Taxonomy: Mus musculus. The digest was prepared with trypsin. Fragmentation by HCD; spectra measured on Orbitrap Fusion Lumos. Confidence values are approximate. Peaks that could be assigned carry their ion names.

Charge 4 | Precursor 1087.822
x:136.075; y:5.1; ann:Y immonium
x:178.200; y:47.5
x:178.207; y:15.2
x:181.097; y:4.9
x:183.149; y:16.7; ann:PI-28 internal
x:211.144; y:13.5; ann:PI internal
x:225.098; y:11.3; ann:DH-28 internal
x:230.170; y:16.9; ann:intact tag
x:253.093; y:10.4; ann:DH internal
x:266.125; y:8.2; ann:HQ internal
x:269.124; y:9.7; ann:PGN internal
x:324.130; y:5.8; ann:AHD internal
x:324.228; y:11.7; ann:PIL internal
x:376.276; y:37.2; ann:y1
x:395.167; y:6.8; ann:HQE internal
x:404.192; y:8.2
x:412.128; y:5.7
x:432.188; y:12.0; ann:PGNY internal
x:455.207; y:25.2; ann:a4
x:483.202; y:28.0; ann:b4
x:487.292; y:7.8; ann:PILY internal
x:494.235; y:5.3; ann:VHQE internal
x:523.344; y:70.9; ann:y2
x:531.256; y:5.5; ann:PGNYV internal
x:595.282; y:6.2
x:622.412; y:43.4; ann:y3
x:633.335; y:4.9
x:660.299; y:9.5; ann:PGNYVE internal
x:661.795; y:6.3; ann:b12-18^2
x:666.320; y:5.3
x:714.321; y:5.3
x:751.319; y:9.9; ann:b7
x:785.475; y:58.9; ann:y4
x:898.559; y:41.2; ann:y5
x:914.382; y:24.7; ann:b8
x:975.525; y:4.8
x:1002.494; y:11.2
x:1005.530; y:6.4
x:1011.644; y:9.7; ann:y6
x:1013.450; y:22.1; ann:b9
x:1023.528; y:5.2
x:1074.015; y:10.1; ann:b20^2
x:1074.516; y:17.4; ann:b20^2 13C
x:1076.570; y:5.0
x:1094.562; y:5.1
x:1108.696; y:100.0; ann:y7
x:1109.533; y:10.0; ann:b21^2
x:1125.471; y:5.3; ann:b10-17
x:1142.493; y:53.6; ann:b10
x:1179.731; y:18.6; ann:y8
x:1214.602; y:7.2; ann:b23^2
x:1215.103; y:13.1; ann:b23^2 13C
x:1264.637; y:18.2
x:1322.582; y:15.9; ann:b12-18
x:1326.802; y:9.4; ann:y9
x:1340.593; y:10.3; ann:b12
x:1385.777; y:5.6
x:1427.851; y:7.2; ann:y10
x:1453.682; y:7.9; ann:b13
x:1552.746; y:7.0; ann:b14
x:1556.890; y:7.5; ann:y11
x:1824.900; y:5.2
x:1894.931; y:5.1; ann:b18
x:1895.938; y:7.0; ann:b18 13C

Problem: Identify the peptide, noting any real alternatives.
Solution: VMDHPGNYVEPTIVTGLAHDAPIVHQETFAPILYVFK[TMT6plex]
Certainty: very high, 99%

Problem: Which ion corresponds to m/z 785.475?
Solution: For m/z 785.475, the assignment is y4: the last 4 residues (YVFK), charge 1+.

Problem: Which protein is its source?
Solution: Alpha-aminoadipic semialdehyde dehydrogenase (Aldh7a1, Q9DBF1), residues 401 to 437.